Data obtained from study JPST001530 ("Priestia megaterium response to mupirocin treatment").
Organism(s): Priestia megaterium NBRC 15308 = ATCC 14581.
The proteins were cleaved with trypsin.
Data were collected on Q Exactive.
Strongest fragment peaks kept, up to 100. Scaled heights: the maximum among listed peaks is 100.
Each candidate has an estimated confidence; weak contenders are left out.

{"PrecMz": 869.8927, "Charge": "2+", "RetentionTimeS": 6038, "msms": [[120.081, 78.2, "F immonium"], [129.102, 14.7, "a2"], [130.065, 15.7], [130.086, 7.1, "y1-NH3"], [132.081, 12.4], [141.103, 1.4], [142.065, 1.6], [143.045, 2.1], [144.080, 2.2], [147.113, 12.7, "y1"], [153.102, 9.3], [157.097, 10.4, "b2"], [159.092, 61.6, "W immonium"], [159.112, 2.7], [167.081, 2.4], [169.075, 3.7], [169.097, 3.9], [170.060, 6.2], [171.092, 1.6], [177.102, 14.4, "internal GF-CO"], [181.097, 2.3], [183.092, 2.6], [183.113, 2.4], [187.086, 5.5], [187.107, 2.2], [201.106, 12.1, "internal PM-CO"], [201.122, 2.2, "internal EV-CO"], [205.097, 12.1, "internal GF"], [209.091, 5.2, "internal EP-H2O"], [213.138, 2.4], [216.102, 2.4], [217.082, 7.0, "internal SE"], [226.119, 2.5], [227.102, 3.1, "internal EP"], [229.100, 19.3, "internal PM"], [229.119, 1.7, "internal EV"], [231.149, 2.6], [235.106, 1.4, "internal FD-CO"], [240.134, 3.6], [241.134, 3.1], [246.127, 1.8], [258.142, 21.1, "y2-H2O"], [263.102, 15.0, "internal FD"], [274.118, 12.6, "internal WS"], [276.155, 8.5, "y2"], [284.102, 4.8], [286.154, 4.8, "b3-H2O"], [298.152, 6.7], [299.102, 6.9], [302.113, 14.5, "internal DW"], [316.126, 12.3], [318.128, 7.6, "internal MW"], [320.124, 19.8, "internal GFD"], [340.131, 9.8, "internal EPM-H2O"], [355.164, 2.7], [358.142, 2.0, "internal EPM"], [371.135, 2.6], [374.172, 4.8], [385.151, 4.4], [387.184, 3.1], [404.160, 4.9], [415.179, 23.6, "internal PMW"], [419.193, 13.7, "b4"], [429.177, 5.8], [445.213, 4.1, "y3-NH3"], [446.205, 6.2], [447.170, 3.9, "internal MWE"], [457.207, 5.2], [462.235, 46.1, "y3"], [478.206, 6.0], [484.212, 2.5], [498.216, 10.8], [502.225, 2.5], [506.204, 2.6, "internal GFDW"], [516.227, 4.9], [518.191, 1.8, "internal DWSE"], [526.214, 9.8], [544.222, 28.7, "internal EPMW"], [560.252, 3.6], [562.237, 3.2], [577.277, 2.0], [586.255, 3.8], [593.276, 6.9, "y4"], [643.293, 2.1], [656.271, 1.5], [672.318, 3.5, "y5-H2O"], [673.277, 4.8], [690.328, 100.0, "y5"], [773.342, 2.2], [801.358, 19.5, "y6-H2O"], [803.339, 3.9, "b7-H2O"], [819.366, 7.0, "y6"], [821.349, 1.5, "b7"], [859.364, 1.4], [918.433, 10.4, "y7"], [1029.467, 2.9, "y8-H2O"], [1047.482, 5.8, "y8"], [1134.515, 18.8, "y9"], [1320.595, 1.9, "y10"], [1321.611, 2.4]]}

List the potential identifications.
1. VGFDWSEVEPMWEK | very strong, 99%

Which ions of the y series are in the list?
y1, y2, y3, y4, y5, y6, y7, y8, y9 and y10.

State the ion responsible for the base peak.
The peak at m/z 690.328 comes from y5, that is, the last 5 residues (PMWEK), charge 1+.